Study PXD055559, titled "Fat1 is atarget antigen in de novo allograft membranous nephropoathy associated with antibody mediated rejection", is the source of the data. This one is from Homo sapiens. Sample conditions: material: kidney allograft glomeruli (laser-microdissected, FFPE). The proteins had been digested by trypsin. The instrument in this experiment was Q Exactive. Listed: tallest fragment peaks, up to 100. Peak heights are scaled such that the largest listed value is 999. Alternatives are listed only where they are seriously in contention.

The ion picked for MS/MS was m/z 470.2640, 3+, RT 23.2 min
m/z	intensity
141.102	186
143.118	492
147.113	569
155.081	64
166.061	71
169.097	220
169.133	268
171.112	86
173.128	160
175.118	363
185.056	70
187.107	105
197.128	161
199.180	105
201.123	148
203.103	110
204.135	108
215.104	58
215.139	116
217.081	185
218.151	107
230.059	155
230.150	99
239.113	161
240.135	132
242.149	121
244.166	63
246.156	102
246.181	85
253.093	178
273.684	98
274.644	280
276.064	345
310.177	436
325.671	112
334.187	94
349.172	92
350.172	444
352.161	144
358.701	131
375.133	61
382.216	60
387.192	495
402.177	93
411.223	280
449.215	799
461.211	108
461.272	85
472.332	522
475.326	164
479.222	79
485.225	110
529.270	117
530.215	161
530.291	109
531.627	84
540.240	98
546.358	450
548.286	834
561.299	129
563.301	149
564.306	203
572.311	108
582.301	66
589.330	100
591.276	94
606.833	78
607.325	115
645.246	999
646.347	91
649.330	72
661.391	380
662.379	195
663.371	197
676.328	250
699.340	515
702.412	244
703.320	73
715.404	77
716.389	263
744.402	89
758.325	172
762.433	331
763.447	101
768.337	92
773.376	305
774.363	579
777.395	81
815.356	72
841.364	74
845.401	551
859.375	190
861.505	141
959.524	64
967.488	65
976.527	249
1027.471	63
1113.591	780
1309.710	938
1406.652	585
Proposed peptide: VPVHDVTDASK[Methyl]VK (prob. 85%)
Molecular formula: C62H105N17O20
Mass error: -1.4 ppm
Backbone bonds with an ion: 11 of 12
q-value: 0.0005
From protein: Filamin-A (FLNA, P21333)
Position in protein: 1440-1452
Organism: Homo sapiens
Stretches of unproven order: S10-K11
Fragment matches:
* 147.113 = y1
* 169.133 = a2
* 197.128 = b2
* 246.181 = y2
* 273.684 = y5^2
* 274.644 = b5^2
* 334.187 = internal-PVH
* 352.161 = internal-VHD
* 449.215 = internal-PVHD
* 475.326 = y4
* 546.358 = y5
* 548.286 = b5
* 582.301 = b11^2
* 606.833 = y11^2
* 646.347 = y12-18^2
* 649.330 = internal-PVHDVT
* 661.391 = y6
* 762.433 = y7
* 845.401 = b8-18
* 861.505 = y8
* 976.527 = y9
* 1113.591 = y10
* 1309.710 = y12